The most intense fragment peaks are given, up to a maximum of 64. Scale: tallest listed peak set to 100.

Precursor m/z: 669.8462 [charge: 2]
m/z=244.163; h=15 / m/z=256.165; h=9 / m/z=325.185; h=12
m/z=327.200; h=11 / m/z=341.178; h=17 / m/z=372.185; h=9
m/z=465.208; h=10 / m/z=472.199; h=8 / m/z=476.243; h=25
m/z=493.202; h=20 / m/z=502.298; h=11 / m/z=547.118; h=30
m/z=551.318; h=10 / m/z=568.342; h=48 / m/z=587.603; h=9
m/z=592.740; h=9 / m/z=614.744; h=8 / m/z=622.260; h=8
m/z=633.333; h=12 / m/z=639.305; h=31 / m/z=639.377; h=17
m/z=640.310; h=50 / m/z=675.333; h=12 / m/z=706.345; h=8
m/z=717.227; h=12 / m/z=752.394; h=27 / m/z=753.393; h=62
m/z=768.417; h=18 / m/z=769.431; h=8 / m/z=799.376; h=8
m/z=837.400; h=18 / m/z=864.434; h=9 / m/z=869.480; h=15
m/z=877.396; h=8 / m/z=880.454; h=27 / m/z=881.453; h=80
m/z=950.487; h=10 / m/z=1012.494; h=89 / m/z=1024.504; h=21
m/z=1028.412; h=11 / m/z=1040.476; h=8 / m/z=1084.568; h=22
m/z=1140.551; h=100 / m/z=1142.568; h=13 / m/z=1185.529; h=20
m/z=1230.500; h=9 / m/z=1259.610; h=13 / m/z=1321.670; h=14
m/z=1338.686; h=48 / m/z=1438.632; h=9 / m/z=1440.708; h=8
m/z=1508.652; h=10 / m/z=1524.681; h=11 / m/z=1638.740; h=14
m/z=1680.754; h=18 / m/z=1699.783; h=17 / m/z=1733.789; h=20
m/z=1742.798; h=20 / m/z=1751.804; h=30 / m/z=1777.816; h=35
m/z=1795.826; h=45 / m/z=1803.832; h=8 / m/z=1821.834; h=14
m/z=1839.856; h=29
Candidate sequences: {"KWYDLMIQNK": 0.75, "VVGAMQLYSVDR picked at isotope +1": 0.10}
More than one sequence is compatible with the scan.
Measured neutral mass: 1337.678 Da
Peak labels (top candidate): precursor 1338.686 | y8 1024.504 | b6 837.400 | y5 633.333 | y4 502.298 | b7 950.487 | y3-NH3 372.185 | b5 706.345

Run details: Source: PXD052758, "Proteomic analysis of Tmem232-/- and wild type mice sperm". Origin (species): Mus musculus. Sample details: material: sperm from caudal epididymis; time: 8 weeks old; multiplexed genotypes: Tmem232 knockout and wild type. Digestion of the proteins employed trypsin. Instrument for these spectra: timsTOF Pro. Fragments with a clear isotope pattern were recalculated as singly charged ions.